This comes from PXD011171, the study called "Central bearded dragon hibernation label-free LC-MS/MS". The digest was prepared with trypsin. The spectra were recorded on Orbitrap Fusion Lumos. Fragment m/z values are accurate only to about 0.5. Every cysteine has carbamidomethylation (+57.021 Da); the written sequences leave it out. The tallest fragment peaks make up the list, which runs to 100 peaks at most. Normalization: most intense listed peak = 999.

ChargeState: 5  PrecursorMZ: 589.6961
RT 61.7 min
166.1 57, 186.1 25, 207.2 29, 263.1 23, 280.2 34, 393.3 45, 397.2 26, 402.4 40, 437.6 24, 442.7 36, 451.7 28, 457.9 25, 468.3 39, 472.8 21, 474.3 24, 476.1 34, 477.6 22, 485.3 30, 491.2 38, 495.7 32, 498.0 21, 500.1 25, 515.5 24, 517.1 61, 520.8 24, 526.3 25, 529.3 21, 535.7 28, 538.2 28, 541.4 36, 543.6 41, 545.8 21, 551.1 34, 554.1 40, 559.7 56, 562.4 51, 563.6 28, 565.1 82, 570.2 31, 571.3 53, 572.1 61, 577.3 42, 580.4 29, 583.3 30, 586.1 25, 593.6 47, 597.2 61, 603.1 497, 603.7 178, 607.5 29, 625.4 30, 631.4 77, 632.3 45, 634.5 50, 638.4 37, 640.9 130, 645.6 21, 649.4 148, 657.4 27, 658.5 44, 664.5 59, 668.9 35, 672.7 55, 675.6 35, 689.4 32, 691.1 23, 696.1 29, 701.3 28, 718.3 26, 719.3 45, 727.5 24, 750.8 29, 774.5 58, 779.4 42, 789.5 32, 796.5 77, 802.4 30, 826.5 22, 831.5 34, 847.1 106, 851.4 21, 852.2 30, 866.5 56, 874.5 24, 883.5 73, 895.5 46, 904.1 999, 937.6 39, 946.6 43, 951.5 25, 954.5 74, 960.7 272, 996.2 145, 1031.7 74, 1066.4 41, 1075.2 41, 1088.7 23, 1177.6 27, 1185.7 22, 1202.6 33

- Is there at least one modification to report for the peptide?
  None.

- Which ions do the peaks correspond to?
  {"166.1": "y1", "280.2": "y2", "397.2": "b3", "468.3": "b4", "565.1": "b15+++", "603.1": "b16+++", "640.9": "b17+++", "649.4": "y6", "796.5": "y7", "847.1": "b15++", "883.5": "y8", "904.1": "b16++", "954.5": "y9", "960.7": "b17++", "996.2": "b18++"}

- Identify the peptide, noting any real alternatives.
  1. VCHAHPTVSEAFREANLAASFGKAINF (very high)

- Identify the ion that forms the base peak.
  The signal at m/z 904.1 is annotated b16++: the first 16 residues (VCHAHPTVSEAFREAN), charge 2+.